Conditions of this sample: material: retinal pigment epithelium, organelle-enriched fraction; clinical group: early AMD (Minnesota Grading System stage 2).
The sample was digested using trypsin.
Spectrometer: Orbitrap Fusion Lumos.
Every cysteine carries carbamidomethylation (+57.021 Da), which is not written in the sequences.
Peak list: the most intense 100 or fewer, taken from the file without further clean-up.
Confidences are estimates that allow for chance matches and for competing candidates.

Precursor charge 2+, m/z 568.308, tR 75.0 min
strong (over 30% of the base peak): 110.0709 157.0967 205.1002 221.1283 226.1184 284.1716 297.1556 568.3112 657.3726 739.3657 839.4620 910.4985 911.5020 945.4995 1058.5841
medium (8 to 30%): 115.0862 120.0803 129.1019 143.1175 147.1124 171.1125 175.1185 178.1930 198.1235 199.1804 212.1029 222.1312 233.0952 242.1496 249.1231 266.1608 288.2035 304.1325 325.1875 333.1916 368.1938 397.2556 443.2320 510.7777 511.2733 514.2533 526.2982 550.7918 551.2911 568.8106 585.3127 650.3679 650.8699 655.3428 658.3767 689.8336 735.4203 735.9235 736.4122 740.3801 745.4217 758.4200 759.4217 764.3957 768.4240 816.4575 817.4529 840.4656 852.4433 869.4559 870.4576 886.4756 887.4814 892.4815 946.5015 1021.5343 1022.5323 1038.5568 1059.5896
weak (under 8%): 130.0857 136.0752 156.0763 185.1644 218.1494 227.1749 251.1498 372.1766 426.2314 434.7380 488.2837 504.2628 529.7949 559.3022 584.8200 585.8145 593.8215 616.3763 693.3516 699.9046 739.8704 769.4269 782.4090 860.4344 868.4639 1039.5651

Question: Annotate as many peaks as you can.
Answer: 147.1124: y_1 +K | 284.1716: y_2 +H | 397.2556: y_3 +I | 526.2982: y_4 +E | 655.3428: y_5 +E | 768.4240: y_6 +L | 839.4620: y_7 +A | 910.4985: y_8 +A | 1038.5568: y_9 +Q | 226.1184: b_2 +PQ | 297.1556: b_3 +A | 368.1938: b_4 +A | 739.3657: b_7 +LEE | 852.4433: b_8 +I | 129.1019: y_1-H2O | 130.0857: y_1-NH3 | 266.1608: y_2-H2O | 892.4815: y_8-H2O | 1021.5343: y_9-NH3 | 510.7777: y_9-H2O²⁺ | 198.1235: a_2 | 559.3022: prec-H2O²⁺ | 568.3112: prec²⁺ | 372.1766: int LEE | 110.0709: immonium H | 568.8106: prec²⁺ M+1 | 769.4269: y_6 M+1 | 840.4656: y_7 M+1 | 911.5020: y_8 M+1 | 1022.5323: y_9-NH3 M+1 | 1039.5651: y_9 M+1

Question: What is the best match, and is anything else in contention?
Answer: PQAALEEIHK, 99%